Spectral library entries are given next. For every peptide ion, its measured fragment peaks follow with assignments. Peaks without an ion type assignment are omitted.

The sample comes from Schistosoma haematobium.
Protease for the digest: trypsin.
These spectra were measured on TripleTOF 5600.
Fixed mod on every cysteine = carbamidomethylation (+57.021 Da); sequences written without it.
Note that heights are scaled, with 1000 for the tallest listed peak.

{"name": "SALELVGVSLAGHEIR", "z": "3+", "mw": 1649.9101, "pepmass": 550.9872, "peakList": [[1492.865,500,"y(14)"],[1379.790,797,"y(13)"],[1250.741,702,"y(12)"],[1137.681,378,"y(11)"],[1038.574,189,"y(10)"],[981.566,203,"y(9)"],[882.489,338,"y(8)"],[795.470,487,"y(7)"],[746.957,324,"y(14) 2+"],[682.378,1000,"y(6)"],[611.333,622,"y(5)"],[569.322,176,"y(11) 2+"],[554.313,193,"y(4)"],[514.300,183,"b(5)"],[401.207,217,"b(4)"],[356.218,176,"internal-LEL"],[288.208,473,"y(2)"],[272.159,314,"b(3)"],[270.183,243,"internal-LVG"],[243.133,953,"internal-LE"],[159.074,612,"b(2)"],[141.063,203,"b(2)-H2O"],[131.079,473,"a(2)"]]}
Certainty: 99%

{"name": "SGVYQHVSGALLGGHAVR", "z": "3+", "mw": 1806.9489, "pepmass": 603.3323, "peakList": [[1807.978,1000,"prec"],[1273.739,120,"y(13)"],[1136.702,63,"y(12)"],[1099.584,134,"b(11)"],[1037.639,59,"y(11)"],[986.490,175,"b(10)"],[822.522,518,"y(8)"],[771.387,100,"b(7)"],[709.418,487,"y(7)"],[672.321,63,"b(6)"],[644.327,63,"a(6)"],[596.334,815,"y(6)"],[539.310,74,"y(5)"],[482.295,119,"y(4)"],[429.196,56,"internal-YQH"],[365.197,74,"internal-QHV"],[345.226,97,"y(3)"],[323.149,74,"internal-GGHA"],[292.138,56,"internal-YQ"],[244.129,78,"b(3)"],[175.118,104,"y(1)"],[86.094,160,"immonium L/I"]]}
Certainty: 99%